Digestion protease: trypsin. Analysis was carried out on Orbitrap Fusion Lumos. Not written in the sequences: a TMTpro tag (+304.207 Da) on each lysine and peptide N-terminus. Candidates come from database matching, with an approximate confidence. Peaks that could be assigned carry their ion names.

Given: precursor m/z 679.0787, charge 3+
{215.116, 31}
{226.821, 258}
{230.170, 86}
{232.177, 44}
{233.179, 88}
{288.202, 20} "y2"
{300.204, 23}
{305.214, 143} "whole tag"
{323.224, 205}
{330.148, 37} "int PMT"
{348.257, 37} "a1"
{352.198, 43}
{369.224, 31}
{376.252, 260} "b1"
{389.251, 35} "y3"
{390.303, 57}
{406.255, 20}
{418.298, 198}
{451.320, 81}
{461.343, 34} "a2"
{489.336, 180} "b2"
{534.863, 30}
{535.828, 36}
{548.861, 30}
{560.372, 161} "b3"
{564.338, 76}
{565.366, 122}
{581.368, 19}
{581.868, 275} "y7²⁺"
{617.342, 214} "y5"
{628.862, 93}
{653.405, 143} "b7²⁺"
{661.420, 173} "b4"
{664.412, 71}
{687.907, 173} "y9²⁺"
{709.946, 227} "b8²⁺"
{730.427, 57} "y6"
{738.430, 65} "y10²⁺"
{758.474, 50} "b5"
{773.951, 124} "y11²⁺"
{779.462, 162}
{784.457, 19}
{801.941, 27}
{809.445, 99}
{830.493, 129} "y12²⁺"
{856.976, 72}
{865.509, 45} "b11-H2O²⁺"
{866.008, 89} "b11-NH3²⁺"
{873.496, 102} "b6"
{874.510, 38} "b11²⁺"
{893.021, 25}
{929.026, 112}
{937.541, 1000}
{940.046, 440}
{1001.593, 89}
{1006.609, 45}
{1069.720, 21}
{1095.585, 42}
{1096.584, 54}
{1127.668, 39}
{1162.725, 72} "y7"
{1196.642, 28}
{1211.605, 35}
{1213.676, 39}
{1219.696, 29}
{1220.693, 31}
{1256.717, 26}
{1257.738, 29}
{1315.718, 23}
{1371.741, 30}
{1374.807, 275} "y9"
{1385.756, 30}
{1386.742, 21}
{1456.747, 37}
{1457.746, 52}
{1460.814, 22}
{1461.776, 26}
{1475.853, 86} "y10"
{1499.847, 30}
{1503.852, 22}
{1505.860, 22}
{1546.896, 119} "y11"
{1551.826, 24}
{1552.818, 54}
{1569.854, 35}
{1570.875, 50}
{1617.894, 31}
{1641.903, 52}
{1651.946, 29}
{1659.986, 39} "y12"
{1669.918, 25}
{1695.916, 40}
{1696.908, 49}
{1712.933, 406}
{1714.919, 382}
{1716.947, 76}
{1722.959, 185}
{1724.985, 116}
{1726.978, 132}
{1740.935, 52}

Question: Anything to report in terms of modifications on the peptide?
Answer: None.

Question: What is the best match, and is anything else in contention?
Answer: AIATPDKLPMTIR [0.99]

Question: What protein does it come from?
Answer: Transcription elongation factor GreA (greA, Q6ML22), residues 2 to 14.

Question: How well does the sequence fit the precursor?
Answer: The theoretical value, m/z 679.0792, yields a relative error of -0.7 ppm.

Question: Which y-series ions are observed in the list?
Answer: y2, y3, y5, y6, y7, y9, y10, y11 and y12.

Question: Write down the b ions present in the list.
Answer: b1, b2, b3, b4, b5, b6, b7, b8 and b11.